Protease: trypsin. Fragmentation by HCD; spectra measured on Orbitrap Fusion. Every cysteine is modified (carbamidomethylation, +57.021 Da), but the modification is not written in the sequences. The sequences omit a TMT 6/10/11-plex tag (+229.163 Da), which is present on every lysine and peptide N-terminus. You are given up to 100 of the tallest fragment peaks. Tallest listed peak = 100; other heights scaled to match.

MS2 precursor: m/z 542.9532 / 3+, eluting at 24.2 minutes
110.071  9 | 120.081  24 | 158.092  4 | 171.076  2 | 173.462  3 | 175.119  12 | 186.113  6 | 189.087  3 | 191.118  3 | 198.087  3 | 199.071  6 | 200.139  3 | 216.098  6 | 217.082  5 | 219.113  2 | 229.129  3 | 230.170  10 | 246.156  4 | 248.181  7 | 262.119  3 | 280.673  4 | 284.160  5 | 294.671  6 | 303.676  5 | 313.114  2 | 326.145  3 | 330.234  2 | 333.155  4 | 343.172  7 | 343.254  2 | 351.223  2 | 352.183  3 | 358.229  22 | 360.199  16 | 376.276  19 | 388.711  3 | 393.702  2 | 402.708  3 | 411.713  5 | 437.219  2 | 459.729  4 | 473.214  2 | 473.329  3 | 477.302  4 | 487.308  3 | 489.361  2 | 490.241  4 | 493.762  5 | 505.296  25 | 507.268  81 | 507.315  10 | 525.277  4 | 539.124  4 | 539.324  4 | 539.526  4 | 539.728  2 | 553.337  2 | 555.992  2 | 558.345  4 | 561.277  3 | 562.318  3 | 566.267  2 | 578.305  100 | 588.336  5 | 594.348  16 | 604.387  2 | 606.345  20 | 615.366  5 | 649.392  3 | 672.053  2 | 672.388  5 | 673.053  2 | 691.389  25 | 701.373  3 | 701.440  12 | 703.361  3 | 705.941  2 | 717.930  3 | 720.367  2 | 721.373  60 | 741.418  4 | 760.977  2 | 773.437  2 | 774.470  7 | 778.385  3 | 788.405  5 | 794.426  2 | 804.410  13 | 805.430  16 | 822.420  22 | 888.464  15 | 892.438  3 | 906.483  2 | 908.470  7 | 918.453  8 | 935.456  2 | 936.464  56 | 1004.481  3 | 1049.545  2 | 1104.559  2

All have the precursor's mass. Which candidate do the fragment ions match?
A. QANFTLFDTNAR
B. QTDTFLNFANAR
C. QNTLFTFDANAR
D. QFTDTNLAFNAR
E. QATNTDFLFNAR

D
Matched fragment ions of the b and y series: 4 for A, 8 for B, 5 for C, 15 for D and 5 for E.

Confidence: 99%
Peak labels: 120.081 = immonium F, 158.092 = y1-NH3, 175.119 = y1, 189.087 = int(TD-CO), 191.118 = int(AF-CO), 198.087 = int(TN-H2O), 199.071 = int(TD-H2O), 216.098 = int(TN), 217.082 = int(TD), 219.113 = int(AF), 229.129 = y2-NH3, 230.170 = whole tag, 246.156 = y2, 262.119 = int(FN), 330.234 = a1, 333.155 = int(AFN), 343.172 = y3-NH3, 358.229 = b1, 360.199 = y3, 477.302 = a2, 490.241 = y4-NH3, 505.296 = b2, 507.268 = y4, 561.277 = y5-NH3, 578.305 = y5, 588.336 = b3-H2O, 606.345 = b3, 691.389 = y6, 703.361 = b4-H2O, 721.373 = b4, 788.405 = y7-NH3, 794.426 = a5, 804.410 = b5-H2O, 805.430 = y7, 822.420 = b5, 888.464 = y8-H2O, 906.483 = y8, 908.470 = a6, 918.453 = b6-H2O, 936.464 = b6, 1004.481 = y9-NH3, 1049.545 = b7